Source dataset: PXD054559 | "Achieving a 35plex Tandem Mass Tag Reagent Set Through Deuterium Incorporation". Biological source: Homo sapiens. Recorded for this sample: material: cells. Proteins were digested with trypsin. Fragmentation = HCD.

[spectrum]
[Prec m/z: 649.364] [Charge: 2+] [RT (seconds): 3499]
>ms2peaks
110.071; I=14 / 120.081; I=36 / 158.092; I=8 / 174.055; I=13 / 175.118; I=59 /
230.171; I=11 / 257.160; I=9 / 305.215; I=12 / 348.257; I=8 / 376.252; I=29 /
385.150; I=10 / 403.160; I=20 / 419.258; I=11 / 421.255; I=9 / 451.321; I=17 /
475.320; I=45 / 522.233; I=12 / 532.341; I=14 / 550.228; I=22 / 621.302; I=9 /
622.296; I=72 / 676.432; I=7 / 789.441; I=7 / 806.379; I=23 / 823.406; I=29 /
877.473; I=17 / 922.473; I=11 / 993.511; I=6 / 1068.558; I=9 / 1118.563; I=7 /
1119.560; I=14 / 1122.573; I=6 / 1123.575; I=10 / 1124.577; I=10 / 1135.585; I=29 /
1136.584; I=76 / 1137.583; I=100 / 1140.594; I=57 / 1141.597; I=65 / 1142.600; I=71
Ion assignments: 175.118 y1 +R | 421.255 y3 +FV | 823.406 y6 +PSW[+31.9898] | 922.473 y7 +V | 376.252 b1 +[+304.2071]-A | 475.320 b2 +V | 877.473 b5 +PSW[+31.9898] | 158.092 y1-NH3 | 257.160 y2-NH3 | 622.296 y4-NH3 | 806.379 y6-NH3 | 348.257 a1 | 385.150 int. PSW[+31.9898]-H2O | 403.160 int. PSW[+31.9898] | 550.228 int. PSW[+31.9898]F | 120.081 immonium F | 305.215 intact tag
Rank 1: [+304.2071]-AVPSW[+31.9898]FVR
How sure: 90%
Elemental formula: C55[13C]7H93N13[15N]2O15; Monoisotopic mass: 1296.7151 Da; Matched intensity: 42%; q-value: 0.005; Source protein: Isoleucine--tRNA ligase, cytoplasmic (IARS1, P41252); Position in protein: 411-418; Neutral mass: 1296.713 Da; Residues whose order the peaks leave open: P3-W5, F6-V7